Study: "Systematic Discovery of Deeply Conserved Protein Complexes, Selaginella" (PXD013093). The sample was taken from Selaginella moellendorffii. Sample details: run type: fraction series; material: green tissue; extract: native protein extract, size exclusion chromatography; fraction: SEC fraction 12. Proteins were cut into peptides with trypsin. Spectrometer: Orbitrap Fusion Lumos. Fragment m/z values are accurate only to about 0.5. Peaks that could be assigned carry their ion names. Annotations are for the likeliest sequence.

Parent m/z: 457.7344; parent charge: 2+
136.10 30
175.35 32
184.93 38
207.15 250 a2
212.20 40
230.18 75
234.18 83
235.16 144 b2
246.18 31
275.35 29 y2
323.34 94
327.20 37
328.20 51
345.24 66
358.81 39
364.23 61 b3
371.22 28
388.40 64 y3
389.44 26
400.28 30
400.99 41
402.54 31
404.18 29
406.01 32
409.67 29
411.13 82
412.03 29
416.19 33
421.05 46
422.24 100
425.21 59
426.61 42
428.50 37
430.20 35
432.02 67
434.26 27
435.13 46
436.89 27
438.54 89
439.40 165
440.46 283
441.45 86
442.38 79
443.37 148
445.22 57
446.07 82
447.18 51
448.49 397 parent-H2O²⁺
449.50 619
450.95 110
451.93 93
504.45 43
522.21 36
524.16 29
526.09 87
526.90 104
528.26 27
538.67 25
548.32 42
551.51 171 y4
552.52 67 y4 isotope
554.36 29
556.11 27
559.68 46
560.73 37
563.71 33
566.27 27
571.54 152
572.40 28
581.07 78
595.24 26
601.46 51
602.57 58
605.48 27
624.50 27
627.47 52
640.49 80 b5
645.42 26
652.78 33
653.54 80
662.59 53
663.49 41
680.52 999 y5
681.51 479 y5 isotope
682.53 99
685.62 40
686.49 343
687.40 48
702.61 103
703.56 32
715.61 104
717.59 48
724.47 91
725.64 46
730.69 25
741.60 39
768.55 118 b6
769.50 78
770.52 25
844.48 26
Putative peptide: AYEYLQK
Certainty: very strong, 98%
Molecular formula: C43H63N9O13 | Theoretical neutral mass: 913.4545 Da | Error: -0.3 ppm | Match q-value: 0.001 | Stretches of unproven order: A1-Y2